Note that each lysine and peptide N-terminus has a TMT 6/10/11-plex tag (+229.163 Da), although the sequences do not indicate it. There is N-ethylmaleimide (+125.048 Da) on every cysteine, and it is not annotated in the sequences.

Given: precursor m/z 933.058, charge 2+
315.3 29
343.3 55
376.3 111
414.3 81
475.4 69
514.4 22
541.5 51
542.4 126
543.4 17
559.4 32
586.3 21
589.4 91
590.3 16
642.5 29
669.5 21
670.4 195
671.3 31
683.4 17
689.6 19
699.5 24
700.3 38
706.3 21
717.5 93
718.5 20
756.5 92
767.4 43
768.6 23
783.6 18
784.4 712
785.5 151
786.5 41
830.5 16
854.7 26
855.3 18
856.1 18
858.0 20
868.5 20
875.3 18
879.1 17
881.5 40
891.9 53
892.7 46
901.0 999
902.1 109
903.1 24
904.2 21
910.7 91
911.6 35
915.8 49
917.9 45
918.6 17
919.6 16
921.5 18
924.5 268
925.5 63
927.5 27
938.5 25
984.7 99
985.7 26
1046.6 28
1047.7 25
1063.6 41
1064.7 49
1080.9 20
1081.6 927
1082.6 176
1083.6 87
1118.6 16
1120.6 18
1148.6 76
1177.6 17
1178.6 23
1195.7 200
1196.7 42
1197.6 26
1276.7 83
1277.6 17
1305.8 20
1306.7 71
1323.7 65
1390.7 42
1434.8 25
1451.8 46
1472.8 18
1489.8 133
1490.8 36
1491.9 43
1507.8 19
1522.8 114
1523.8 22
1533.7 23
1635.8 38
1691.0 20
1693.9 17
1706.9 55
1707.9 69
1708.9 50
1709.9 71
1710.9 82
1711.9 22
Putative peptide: LAQQNPGPLQNVK
Est. probability: 99%
Calculated mass: 1864.0936 Da
Backbone bonds with an ion: 12 of 12
Organism: Mus musculus
Order not fixed by the main ion series: none
Explained peaks: 376.3 y1 +K | 475.4 y2 +V | 589.4 y3 +N | 717.5 y4 +Q | 830.5 y5 +L | 927.5 y6 +P | 984.7 y7 +G | 1081.6 y8 +P | 541.5 y8^2 | 1195.7 y9 +N | 1323.7 y10 +Q | 1451.8 y11 +Q | 1522.8 y12 +A | 343.3 b1 +L | 414.3 b2 +A | 542.4 b3 +Q | 670.4 b4 +Q | 784.4 b5 +N | 881.5 b6 +P | 938.5 b7 +G | 1148.6 b9 +PL | 1276.7 b10 +Q | 1390.7 b11 +N | 1489.8 b12 +V | 699.5 y4-H2O | 700.3 y4-NH3 | 1063.6 y8-H2O | 1064.7 y8-NH3 | 1178.6 y9-NH3 | 1306.7 y10-NH3 | 1434.8 y11-NH3 | 767.4 b5-NH3 | 1472.8 b12-NH3 | 315.3 a1 | 514.4 a3 | 642.5 a4 | 756.5 a5 | 543.4 b3+i | 590.3 y3+i | 671.3 b4+i | 718.5 y4+i | 785.5 b5+i | 985.7 y7+i | 1082.6 y8+i | 1196.7 y9+i | 1277.6 b10+i | 1490.8 b12+i | 1523.8 y12+i

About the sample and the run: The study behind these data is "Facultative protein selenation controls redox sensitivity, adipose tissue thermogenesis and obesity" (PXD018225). The sample was taken from Mus musculus. Cleavage enzyme: trypsin. Spectra from LTQ Orbitrap Velos, fragmentation method CID. MS2 resolution: low (0.5 m/z tolerance).